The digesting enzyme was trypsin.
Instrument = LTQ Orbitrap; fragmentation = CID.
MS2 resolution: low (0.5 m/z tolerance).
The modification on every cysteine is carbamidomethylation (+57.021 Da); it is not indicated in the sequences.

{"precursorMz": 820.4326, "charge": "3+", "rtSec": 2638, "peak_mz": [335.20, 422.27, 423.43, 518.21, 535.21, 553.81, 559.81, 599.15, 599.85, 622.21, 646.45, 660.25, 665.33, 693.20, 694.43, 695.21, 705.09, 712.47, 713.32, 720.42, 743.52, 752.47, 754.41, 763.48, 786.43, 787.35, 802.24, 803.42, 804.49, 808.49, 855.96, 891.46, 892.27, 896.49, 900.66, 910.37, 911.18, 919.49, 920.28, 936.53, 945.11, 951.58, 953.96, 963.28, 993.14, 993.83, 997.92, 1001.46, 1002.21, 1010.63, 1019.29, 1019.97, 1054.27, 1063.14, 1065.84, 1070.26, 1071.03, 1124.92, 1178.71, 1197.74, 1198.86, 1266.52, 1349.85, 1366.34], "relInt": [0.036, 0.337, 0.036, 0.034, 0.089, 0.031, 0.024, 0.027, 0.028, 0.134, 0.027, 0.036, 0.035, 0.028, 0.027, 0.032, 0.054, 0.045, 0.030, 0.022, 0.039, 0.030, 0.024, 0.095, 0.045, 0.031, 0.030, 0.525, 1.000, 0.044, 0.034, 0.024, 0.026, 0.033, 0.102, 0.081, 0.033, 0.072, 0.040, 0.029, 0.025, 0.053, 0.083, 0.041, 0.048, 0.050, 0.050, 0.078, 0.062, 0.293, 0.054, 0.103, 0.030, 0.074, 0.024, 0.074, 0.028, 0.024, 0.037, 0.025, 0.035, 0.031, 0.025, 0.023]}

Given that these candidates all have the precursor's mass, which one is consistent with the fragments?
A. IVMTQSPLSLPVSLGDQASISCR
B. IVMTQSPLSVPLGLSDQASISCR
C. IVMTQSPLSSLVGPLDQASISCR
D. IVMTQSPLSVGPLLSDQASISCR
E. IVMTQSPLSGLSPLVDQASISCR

Which one? A, IVMTQSPLSLPVSLGDQASISCR. Ion matches (b and y): 14 for A, 9 for B, 8 for C, 8 for D and 9 for E.

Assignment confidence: 99%
Peak identities: {"335.20": "y2", "422.27": "y3", "535.21": "y4", "622.21": "y5", "693.20": "y6", "936.53": "y8", "900.66": "y17²⁺", "660.25": "b6", "1266.52": "b12", "1019.97": "b20²⁺", "1063.14": "b21²⁺", "518.21": "y4-NH3", "803.42": "y7-H2O", "910.37": "b18-H2O²⁺", "953.96": "b19-H2O²⁺", "1010.63": "b20-H2O²⁺", "423.43": "y3 13C"}